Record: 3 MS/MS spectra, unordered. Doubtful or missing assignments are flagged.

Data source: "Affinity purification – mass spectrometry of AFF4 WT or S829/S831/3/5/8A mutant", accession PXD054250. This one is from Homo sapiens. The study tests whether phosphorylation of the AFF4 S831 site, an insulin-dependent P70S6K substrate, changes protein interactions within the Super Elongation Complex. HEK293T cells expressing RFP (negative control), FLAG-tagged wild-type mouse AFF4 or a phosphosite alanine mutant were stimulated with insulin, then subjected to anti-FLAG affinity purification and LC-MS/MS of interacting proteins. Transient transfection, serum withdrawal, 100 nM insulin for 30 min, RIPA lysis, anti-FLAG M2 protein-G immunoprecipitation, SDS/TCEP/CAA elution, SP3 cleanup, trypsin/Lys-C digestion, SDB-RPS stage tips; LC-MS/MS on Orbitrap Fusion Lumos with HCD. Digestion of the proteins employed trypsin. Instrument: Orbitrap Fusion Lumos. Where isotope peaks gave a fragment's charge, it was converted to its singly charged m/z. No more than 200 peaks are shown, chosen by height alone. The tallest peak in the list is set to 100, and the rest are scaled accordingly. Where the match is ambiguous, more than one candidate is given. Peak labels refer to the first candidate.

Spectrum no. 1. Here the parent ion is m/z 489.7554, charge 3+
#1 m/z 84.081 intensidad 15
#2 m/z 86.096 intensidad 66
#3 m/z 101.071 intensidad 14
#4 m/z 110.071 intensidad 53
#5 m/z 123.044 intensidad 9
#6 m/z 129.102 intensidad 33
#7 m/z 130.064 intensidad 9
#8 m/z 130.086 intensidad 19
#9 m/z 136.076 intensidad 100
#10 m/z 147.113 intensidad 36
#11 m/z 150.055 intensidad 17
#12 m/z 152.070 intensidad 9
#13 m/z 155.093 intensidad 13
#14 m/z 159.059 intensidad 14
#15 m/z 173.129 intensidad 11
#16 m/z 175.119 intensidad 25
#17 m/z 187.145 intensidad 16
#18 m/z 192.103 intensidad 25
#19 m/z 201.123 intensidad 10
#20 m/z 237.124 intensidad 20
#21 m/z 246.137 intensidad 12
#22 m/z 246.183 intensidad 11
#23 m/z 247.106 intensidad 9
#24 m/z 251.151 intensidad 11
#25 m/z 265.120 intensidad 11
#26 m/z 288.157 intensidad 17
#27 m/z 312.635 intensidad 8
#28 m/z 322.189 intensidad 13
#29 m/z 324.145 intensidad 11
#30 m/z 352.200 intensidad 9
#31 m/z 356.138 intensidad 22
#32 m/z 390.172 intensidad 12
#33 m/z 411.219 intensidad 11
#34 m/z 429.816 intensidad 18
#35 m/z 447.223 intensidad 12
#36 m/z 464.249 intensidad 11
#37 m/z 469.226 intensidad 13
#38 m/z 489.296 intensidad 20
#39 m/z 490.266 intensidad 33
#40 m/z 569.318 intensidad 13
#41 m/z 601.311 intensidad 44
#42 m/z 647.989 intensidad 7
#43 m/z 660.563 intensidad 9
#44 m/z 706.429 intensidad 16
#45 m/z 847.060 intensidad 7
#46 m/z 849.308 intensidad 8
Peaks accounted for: nothing assigned
Plausible peptides: unassigned

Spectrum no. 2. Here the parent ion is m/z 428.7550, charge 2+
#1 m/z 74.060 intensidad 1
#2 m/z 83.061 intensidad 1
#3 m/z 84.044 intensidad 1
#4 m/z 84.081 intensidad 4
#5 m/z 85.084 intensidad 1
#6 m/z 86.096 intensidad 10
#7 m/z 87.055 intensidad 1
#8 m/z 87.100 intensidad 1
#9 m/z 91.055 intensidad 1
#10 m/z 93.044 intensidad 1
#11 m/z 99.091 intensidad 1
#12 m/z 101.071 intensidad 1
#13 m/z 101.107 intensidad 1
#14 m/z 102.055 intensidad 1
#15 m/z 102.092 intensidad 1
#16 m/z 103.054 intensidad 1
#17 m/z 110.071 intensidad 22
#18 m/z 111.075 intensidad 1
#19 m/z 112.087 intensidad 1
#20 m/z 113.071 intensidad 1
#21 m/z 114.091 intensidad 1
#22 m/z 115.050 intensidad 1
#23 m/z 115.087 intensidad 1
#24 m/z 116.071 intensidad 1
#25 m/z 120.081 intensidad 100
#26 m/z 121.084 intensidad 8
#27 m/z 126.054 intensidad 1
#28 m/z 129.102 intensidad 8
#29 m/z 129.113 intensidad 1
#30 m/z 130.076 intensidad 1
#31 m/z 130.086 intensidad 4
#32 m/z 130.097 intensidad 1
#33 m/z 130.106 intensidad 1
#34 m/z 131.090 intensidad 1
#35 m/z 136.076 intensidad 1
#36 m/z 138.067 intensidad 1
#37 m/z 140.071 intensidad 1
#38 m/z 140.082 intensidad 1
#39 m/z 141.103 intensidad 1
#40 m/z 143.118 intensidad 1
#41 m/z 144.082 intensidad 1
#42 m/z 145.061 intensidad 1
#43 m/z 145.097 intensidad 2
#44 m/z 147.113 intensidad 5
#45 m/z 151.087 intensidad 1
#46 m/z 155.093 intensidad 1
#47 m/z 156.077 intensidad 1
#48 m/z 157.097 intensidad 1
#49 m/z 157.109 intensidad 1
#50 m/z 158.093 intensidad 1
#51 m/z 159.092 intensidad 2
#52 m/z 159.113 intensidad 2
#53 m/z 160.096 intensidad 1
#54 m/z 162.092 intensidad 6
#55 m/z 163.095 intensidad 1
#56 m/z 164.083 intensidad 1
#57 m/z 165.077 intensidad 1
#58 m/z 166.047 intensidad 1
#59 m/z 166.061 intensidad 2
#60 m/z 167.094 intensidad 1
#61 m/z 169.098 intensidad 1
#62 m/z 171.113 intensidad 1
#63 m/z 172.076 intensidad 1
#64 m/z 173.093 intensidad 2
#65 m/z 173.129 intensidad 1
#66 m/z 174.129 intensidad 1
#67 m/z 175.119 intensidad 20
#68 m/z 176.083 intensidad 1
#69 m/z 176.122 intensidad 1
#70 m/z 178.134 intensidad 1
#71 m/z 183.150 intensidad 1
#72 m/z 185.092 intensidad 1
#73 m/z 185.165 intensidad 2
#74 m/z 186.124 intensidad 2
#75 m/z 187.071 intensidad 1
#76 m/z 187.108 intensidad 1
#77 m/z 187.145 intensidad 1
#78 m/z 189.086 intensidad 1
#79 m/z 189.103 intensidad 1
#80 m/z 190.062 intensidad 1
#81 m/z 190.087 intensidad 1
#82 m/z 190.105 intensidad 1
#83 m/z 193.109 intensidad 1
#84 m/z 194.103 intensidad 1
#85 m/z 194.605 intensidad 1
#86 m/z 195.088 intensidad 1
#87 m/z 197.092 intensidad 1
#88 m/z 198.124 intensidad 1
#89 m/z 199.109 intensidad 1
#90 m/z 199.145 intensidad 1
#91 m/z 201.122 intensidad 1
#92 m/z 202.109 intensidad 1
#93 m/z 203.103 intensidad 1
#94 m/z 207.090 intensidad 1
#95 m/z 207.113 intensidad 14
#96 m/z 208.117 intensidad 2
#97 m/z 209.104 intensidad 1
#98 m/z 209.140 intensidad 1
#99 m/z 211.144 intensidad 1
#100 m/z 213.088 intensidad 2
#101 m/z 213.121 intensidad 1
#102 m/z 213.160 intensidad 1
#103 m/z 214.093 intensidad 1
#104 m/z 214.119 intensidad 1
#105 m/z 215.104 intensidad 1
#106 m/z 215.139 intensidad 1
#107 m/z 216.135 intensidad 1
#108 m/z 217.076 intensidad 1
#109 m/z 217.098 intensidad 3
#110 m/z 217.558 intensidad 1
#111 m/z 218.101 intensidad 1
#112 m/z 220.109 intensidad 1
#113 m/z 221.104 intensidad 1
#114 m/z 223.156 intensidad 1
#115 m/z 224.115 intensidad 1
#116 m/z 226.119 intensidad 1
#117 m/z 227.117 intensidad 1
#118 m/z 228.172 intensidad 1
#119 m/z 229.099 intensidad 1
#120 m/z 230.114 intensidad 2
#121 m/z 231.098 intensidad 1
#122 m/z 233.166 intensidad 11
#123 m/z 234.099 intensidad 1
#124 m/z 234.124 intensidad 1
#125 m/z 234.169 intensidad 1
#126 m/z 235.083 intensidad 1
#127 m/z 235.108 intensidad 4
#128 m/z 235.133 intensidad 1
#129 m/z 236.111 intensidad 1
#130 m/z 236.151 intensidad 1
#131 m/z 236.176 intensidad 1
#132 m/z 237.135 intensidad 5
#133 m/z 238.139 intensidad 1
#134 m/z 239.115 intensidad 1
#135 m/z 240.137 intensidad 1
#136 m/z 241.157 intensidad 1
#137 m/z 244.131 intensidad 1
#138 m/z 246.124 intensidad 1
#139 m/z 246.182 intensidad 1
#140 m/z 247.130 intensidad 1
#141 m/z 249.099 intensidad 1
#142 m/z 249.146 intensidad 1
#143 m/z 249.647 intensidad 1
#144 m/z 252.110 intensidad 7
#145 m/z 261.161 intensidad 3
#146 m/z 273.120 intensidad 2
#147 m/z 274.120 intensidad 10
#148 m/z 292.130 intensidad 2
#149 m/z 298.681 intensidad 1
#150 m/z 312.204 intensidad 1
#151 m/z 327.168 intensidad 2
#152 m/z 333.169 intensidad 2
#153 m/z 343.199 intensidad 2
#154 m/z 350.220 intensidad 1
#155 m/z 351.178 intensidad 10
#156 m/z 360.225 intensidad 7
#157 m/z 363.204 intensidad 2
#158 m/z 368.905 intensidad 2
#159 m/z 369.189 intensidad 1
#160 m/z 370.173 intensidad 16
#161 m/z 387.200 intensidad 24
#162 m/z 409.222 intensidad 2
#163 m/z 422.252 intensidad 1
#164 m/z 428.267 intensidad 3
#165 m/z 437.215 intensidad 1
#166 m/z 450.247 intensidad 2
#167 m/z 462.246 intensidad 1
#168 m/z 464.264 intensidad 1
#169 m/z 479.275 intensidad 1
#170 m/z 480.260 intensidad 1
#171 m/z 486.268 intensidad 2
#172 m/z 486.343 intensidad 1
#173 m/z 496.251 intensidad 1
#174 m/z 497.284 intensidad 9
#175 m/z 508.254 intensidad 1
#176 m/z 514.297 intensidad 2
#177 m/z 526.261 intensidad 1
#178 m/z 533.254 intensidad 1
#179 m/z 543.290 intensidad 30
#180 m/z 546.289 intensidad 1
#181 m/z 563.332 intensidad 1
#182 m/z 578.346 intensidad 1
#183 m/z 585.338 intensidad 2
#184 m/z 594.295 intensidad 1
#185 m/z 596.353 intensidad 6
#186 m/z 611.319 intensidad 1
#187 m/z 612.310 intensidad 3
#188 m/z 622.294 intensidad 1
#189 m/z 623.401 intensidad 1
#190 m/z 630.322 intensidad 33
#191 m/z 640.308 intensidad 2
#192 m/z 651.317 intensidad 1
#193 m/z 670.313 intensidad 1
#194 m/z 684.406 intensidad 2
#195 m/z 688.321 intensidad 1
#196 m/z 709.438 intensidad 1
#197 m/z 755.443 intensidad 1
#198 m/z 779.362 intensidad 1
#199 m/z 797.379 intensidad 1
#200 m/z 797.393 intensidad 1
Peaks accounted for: 84.081 immonium K-NH3, 85.084 immonium K-NH3 13C, 86.096 immonium L/I, 87.055 immonium N, 87.100 immonium L/I 13C, 101.107 immonium K, 110.071 immonium H, 111.075 immonium H 13C, 120.081 immonium F, 121.084 immonium F 13C, 129.102 y1-H2O, 130.086 y1-NH3, 131.090 y1-NH3 13C, 147.113 y1, 185.165 int(LV-CO), 186.124 int(NV-CO), 209.140 int(VH-CO), 213.160 int(LV), 214.119 int(NV), 224.115 int(HN-CO), 228.172 y2-H2O, 233.166 a2, 234.169 a2 13C, 237.135 int(VH), 238.139 int(VH) 13C, 246.182 y2, 249.146 b4++, 249.647 b4++ 13C, 252.110 int(HN), 261.161 b2, 298.681 y5++, 343.199 y3-NH3, 350.220 int(LVH), 351.178 int(VHN), 360.225 b3, 450.247 int(VHNV), 464.264 int(LVHN), 479.275 b4-H2O, 480.260 y4-NH3, 497.284 b4, 594.295 b5-NH3, 596.353 y5, 709.438 y6
Plausible peptides: {"FLVHNVK": 0.75, "anything else": 0.25}

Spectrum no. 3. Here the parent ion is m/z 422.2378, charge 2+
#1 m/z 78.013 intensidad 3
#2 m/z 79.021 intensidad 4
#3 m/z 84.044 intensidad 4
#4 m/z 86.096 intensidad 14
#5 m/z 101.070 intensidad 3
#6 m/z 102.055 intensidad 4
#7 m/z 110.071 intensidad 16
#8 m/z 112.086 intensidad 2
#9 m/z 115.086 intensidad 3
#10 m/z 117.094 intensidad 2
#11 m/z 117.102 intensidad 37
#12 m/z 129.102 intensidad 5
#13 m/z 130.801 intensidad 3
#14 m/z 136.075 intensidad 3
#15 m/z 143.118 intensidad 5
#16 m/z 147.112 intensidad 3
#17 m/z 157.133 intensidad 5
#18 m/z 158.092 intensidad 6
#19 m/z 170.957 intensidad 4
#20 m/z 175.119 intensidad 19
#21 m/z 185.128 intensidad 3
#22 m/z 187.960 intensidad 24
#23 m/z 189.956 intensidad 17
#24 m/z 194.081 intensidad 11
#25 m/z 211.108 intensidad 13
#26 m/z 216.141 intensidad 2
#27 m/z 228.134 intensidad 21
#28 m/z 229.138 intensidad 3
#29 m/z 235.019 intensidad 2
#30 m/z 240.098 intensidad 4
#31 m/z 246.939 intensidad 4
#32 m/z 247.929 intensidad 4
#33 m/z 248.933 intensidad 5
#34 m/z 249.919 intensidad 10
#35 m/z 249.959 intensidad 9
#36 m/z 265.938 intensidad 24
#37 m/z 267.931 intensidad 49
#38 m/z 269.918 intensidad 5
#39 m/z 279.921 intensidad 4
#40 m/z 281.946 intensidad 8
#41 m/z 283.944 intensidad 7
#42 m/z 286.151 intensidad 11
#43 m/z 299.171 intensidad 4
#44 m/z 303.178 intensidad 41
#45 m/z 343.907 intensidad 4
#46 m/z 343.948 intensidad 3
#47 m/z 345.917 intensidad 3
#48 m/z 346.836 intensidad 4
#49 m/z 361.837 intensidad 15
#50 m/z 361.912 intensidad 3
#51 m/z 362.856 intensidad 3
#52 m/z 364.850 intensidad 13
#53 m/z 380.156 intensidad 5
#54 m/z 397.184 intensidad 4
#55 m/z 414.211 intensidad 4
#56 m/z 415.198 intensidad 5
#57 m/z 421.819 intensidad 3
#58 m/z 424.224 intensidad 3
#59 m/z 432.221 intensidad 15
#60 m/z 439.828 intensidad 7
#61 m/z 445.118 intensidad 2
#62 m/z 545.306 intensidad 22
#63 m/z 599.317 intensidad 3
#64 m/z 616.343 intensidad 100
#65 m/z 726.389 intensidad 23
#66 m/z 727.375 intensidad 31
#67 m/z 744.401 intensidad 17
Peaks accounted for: 84.044 immonium E-H2O, 86.096 immonium L/I, 101.070 immonium Q, 102.055 immonium E, 112.086 immonium R-NH3, 157.133 int(AL-CO), 158.092 y1-NH3, 175.119 y1, 185.128 int(AL), 211.108 b2-NH3, 228.134 b2, 229.138 b2 13C, 286.151 y2-NH3, 299.171 b3, 303.178 y2, 414.211 y3-H2O, 415.198 y3-NH3, 432.221 y3, 545.306 y4, 599.317 y5-NH3, 616.343 y5, 726.389 y6-H2O, 727.375 y6-NH3, 744.401 y6
Plausible peptides: {"VQALEQR": 0.98}